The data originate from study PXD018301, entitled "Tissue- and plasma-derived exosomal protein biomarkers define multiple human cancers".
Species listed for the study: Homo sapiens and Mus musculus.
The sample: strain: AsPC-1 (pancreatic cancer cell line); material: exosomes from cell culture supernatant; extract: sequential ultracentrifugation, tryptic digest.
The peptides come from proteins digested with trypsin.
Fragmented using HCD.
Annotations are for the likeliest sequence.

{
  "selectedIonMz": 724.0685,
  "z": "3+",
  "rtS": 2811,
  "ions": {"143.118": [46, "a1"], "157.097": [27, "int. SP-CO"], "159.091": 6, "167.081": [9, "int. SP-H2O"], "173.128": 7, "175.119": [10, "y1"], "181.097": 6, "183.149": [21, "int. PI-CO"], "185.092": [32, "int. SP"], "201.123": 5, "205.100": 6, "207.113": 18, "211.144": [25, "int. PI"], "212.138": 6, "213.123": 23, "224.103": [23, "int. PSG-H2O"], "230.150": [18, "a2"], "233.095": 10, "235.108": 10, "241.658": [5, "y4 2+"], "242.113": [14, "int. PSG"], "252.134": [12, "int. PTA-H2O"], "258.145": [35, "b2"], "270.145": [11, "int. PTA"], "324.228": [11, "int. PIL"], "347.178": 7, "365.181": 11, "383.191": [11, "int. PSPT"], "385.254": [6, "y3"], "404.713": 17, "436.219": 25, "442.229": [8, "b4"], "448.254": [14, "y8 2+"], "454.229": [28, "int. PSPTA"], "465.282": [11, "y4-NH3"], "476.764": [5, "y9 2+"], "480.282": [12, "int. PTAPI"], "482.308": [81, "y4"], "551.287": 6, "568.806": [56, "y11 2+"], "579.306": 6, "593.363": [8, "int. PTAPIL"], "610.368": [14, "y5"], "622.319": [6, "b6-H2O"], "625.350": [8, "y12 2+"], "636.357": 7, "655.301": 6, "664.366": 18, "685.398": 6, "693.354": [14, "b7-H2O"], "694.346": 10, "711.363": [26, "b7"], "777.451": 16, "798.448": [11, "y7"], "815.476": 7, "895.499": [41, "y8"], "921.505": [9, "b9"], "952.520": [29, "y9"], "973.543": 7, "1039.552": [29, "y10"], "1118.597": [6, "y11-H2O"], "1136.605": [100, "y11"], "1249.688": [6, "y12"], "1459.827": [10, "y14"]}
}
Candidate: [Carbamidomethyl]-LSPSPTAPILPSGPSTQPPLR
Conf.: tentative